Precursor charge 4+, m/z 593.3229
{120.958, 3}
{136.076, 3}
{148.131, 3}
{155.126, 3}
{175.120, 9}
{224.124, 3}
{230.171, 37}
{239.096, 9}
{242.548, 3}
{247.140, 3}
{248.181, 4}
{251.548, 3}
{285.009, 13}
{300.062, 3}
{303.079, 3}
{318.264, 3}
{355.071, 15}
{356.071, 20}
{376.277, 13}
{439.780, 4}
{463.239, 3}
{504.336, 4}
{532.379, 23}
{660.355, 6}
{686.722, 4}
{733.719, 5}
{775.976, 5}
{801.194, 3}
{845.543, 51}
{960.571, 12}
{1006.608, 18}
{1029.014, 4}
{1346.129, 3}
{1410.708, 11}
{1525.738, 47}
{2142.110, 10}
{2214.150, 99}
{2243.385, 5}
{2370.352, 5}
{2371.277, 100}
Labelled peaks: {"y1 +R": 175.120, "y2 +K[TMT6plex]": 532.379, "y5 +LAE": 845.543, "y6 +D": 960.571, "b4^2": 439.780, "b5 +Q": 1006.608, "b8 +C[Carbamidomethyl]ED": 1410.708, "b9 +D": 1525.738, "imm(Y)": 136.076, "tag ion": 230.171}
Shortlist:
  [TMT6plex]-YGK[TMT6plex]AQC[Carbamidomethyl]EDDLAEK[TMT6plex]R 0.90
PTMs: a TMT 6/10/11-plex tag on the N-terminus, a TMT 6/10/11-plex tag on K3, carbamidomethylation on C6 and a TMT 6/10/11-plex tag on K13
Monoisotopic mass: 2369.2618 Da
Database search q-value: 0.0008
Protein match: Aspartyl/asparaginyl beta-hydroxylase (ASPH, Q12797)
Taxon: Homo sapiens
Observed mass: 2369.262 Da
Order taken from the database: Y1-A4, C6-D8, L10-E12

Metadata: Species: Homo sapiens. The sample: strain: iPSC line with NKX2-1 GFP and SFTPC tdTomato reporters; material: iPSC-derived alveolar epithelial type 2 cells; genotype: doxycycline-inducible KRAS G12D in AAVS1; extract: whole proteome; tmt mix: doxycycline vs vehicle. Proteolytic enzyme: trypsin. Instrument | Q Exactive HF-X. Charge deconvolution was applied to those fragments whose charge was readable.